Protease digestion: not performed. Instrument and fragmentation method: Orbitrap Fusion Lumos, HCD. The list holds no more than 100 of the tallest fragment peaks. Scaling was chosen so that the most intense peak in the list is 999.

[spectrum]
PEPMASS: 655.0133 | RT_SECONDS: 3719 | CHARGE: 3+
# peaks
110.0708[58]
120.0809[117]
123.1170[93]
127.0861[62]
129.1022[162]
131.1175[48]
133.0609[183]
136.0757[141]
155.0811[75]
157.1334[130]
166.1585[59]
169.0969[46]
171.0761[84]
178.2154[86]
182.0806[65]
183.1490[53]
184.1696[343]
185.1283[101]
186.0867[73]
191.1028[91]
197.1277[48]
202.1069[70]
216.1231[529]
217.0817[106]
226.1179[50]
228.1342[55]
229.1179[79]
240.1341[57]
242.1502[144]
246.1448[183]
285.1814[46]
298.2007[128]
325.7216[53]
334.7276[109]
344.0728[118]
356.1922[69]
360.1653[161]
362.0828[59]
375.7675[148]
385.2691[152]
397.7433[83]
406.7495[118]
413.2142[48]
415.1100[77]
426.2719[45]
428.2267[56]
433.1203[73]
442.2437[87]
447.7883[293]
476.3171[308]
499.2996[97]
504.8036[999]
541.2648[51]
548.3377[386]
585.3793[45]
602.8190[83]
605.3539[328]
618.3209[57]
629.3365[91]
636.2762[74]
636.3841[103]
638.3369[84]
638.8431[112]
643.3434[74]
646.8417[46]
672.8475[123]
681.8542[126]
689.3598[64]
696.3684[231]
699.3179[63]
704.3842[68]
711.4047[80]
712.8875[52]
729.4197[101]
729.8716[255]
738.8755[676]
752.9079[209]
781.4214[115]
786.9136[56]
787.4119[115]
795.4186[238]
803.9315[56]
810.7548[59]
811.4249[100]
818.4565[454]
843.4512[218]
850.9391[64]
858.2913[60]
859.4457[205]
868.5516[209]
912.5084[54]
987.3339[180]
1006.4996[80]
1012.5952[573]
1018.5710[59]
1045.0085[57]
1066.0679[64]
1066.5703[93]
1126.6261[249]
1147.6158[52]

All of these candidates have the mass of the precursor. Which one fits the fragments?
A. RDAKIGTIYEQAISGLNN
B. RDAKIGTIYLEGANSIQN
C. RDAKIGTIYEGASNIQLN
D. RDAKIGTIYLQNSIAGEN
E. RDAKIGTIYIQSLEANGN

RDAKIGTIYEGASNIQLN, option C. b and y ions with a match: 4 for A, 3 for B, 10 for C, 2 for D and 2 for E.

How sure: confident
Interpreted peaks: 133.0609 = y1 | 136.0757 = imm(Y) | 228.1342 = y2-H2O | 229.1179 = y2-NH3 | 246.1448 = y2 | 356.1922 = y3-H2O | 602.8190 = b11++ | 629.3365 = b12-H2O++ | 638.3369 = b12++ | 638.8431 = b12++ iso1 | 672.8475 = b13-H2O++ | 681.8542 = b13++ | 729.8716 = b14-H2O++ | 738.8755 = b14++ | 795.4186 = b15++ | 850.9391 = b16-NH3++ | 859.4457 = b16++ | 1018.5710 = b9 | 1147.6158 = b10